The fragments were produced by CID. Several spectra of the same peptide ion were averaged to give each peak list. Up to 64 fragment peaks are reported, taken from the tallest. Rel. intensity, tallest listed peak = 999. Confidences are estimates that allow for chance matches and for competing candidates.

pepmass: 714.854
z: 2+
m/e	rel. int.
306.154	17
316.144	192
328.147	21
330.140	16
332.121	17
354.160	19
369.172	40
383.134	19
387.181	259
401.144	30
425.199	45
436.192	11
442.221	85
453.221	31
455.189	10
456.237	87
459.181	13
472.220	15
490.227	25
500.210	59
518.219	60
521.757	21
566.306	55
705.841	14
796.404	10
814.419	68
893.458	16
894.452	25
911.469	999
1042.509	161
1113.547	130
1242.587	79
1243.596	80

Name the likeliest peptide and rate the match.
SVEAMPTFLFMR
Reliability: 99%
Other candidates: none close

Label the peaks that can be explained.
- y7, 911.47
- b4, 387.18
- b3, 316.14
- y8, 1042.51
- y9, 1113.55
- y7++, 456.24
- y10 13C, 1243.60
- y10, 1242.59
- y6, 814.42
- b5, 518.22
- b5-H2O, 500.21
- y4, 566.31
- b4-H2O, 369.17
- y3, 453.22
- a5, 490.23
- y7-NH3, 894.45
- y8++, 521.76
- internal EAM, 332.12
- y2, 306.15
- y7-H2O, 893.46
- internal MPT, 330.14
- p-H2O++, 705.84
- y3-NH3, 436.19
- y6-H2O, 796.40